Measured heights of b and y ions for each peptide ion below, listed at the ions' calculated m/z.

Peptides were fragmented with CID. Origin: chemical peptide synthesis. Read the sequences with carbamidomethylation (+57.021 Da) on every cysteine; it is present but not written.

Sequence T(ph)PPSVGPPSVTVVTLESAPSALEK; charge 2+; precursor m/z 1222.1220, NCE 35
ion 389.239: 30 = y3
ion 460.277: 20 = y4
ion 547.309: 40 = y5
ion 562.227: 20 = b5
ion 619.249: 30 = b6
ion 622.840: 40 = y12++
ion 644.361: 670 = y6
ion 672.374: 20 = y13++
ion 715.398: 170 = y7
ion 716.302: 90 = b7
ion 722.898: 20 = y14++
ion 772.432: 30 = y15++
ion 802.430: 380 = y8
ion 813.354: 50 = b8
ion 815.949: 40 = y16++
ion 900.386: 40 = b9
ion 913.001: 510 = y18++
ion 931.473: 470 = y9
ion 941.512: 150 = y19++
ion 991.046: 100 = y20++
ion 999.455: 70 = b10
ion 1034.562: 210 = y21++
ion 1044.557: 190 = y10
ion 1083.089: 620 = y22++
ion 1100.502: 70 = b11
ion 1131.615: 800 = y23++
ion 1145.605: 530 = y11
ion 1199.571: 170 = b12
ion 1244.673: 310 = y12
ion 1298.639: 90 = b13
ion 1343.742: 150 = y13
ion 1399.687: 20 = b14
ion 1444.789: 440 = y14
ion 1512.771: 40 = b15
ion 1543.858: 260 = y15
ion 1630.890: 70 = y16
ion 1641.813: 70 = b16
ion 1727.943: 80 = y17
ion 1728.846: 60 = b17
ion 1799.883: 90 = b18
ion 1824.995: 560 = y18
ion 1882.017: 1000 = y19
ion 1981.085: 140 = y20

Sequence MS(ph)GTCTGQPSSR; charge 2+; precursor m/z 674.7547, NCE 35
ion 262.151: 20 = y2
ion 349.183: 20 = y3
ion 446.236: 1000 = y4
ion 446.701: 160 = y8++
ion 457.115: 10 = b4
ion 525.735: 30 = y10++
ion 574.294: 70 = y5
ion 609.234: 30 = y11++
ion 617.146: 560 = b5
ion 631.316: 160 = y6
ion 732.363: 110 = y7
ion 892.394: 100 = y8
ion 903.274: 130 = b8
ion 1050.463: 30 = y10

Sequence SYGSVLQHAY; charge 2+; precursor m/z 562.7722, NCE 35
ion 182.081: 110 = y1
ion 251.103: 340 = b2
ion 253.118: 80 = y2
ion 308.124: 90 = b3
ion 365.698: 20 = y6++
ion 390.177: 260 = y3
ion 395.156: 90 = b4
ion 436.717: 130 = b8++
ion 437.725: 160 = y8++
ion 472.235: 460 = b9++
ion 494.225: 140 = b5
ion 518.236: 260 = y4
ion 519.256: 120 = y9++
ion 607.309: 80 = b6
ion 631.320: 690 = y5
ion 730.388: 240 = y6
ion 735.367: 90 = b7
ion 817.420: 140 = y7
ion 872.426: 260 = b8
ion 874.442: 1000 = y8
ion 943.463: 180 = b9

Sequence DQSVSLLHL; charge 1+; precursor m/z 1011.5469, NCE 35
ion 382.245: 120 = y3
ion 495.329: 110 = y4
ion 582.361: 160 = y5
ion 630.309: 80 = b6
ion 681.429: 50 = y6
ion 743.393: 170 = b7
ion 768.461: 130 = y7
ion 880.452: 1000 = b8
ion 896.520: 310 = y8